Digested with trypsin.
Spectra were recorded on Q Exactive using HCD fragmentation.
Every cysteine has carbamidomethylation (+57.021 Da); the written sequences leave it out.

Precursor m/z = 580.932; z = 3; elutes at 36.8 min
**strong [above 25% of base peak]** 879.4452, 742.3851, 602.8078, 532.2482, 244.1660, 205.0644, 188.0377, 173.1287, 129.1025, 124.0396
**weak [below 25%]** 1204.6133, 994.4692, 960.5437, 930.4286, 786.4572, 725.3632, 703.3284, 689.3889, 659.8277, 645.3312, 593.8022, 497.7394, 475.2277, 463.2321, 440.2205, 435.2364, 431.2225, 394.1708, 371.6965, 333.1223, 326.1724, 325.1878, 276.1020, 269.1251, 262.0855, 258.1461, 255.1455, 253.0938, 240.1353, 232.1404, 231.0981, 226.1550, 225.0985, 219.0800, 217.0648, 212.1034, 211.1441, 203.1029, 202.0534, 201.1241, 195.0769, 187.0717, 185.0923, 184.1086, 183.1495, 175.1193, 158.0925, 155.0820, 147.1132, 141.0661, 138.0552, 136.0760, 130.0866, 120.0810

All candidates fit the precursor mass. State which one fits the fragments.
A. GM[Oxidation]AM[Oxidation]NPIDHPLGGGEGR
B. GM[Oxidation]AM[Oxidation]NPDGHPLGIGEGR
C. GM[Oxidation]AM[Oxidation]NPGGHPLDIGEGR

Choice A, GM[Oxidation]AM[Oxidation]NPIDHPLGGGEGR.

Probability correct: 99%
Fragment ions: 175.1193 y(1), 232.1404 y(2), 475.2277 y(5), 532.2482 y(6), 645.3312 y(7), 742.3851 y(8), 371.6965 y(8)++, 879.4452 y(9), 994.4692 y(10), 497.7394 y(10)++, 1204.6133 y(12), 602.8078 y(12)++, 659.8277 y(13)++, 205.0644 b(2), 276.1020 b(3), 158.0925 y(1)-NH3, 725.3632 y(8)-NH3, 431.2225 y(9)-H2O++, 593.8022 y(12)-H2O++, 141.0661 b(2)-CH4SO, 212.1034 b(3)-CH4SO, 183.1495 PI-CO internal, 187.0717 GE internal, 211.1441 PI internal, 219.0800 M[Oxidation]A internal, 225.0985 DH-CO internal, 253.0938 DH internal, 262.0855 M[Oxidation]N internal, 325.1878 NPI internal, 326.1724 PID internal, 333.1223 AM[Oxidation]N internal, 463.2321 PIDH internal